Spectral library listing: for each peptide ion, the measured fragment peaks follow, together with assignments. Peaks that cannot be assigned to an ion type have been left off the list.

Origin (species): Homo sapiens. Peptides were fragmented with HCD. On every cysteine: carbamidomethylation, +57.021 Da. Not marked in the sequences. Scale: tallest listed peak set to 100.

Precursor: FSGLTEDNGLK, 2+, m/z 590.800
120.08 / 100 imm. F
776.38 / 90 y7
946.49 / 67 y9
1033.52 / 46 y10
207.11 / 43 a2
274.12 / 42 b3-H2O
431.26 / 29 y4
675.33 / 24 y6
235.11 / 24 b2
292.13 / 20 b3
889.47 / 16 y8
217.10 / 15 b2-H2O
546.29 / 14 y5
317.22 / 10 y3
147.11 / 9 y1
143.12 / 6 internal-GL-CO
129.10 / 5 y1-H2O
414.24 / 4 y4-NH3
1015.51 / 4 y10-H2O
759.36 / 3 y7-NH3
508.26 / 3 y10-H2O²⁺
464.74 / 3 y9-H2O²⁺
285.16 / 3 internal-NGL
287.10 / 3 internal-DNG
272.16 / 3 internal-GLT
260.20 / 2 y2
171.11 / 2 internal-GL
231.10 / 2 internal-TE
130.09 / 2 y1-NH3
P(correct): 99%